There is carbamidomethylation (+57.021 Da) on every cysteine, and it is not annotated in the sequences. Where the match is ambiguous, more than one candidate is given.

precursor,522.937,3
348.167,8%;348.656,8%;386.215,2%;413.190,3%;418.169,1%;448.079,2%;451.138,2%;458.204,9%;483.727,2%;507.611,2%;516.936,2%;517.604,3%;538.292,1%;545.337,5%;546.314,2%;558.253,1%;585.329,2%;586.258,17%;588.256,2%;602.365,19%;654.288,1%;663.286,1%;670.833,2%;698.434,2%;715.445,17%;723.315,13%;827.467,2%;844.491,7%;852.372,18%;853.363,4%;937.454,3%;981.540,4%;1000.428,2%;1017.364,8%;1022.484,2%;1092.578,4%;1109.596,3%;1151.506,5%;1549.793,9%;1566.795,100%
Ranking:
1) ARDDQHELGELKR: 0.99
Modifications: none | Molecular formula: C64H107N23O23 | Monoisotopic mass: 1565.7910 Da | Protein: AAA ATPase, central domain protein (Fjoh_3059, A5FFF0) | Residues: 191-203 | Observed mass: 1565.789 Da
Assignments: 545.34 (y4) | 602.37 (y5) | 715.45 (y6) | 844.49 (y7) | 981.54 (y8) | 1109.60 (y9) | 458.20 (b4) | 586.26 (b5) | 723.32 (b6) | 852.37 (b7) | 1022.48 (b9) | 1151.51 (b10) | 585.33 (y5-17) | 827.47 (y7-17) | 1092.58 (y9-17) | 418.17 (b7-17^2) | 516.94 (precursor-18^3) | 1566.80 (precursor)

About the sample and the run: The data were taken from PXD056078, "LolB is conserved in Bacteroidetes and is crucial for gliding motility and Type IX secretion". The biological material was derived from Flavobacterium johnsoniae. Enzyme used for proteolysis: trypsin. Instrument for these spectra: timsTOF Pro.